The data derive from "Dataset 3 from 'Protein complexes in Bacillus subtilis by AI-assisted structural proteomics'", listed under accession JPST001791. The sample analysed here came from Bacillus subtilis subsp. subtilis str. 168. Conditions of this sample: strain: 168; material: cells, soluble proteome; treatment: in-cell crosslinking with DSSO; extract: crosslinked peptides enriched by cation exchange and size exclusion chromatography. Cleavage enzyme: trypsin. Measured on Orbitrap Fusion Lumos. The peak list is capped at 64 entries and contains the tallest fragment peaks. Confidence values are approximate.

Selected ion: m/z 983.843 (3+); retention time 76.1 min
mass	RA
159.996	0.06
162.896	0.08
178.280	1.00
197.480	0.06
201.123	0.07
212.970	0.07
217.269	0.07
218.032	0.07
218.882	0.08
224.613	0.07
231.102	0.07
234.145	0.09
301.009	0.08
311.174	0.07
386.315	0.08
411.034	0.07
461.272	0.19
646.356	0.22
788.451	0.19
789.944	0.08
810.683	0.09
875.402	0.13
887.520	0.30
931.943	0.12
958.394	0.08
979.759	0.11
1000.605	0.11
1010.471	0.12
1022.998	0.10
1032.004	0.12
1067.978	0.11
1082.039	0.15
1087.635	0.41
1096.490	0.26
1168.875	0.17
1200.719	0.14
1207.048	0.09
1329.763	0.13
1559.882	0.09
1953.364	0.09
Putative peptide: VGFKDVPSMEVDSTQELSLVDVLVQSK
Assignment confidence: high, 90%
Bond coverage: 9 of 26
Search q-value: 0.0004
Protein: Tyrosine--tRNA ligase 1 (tyrS1, P22326)
Position in protein: 339-365
Species: Bacillus subtilis
Observed mass: 2948.507 Da
Residues whose order the peaks leave open: V1-V6, P7-Q15, D21-L23, V24-Q25, S26-K27
Peak annotations:
234.145 y_2
461.272 y_4
646.356 b_6
788.451 y_7
875.402 b_16^2+
887.520 y_8
931.943 b_17^2+
1000.605 y_9
1022.998 b_19-H2O^2+
1032.004 b_19^2+
1087.635 y_10
1200.719 y_11
1329.763 y_12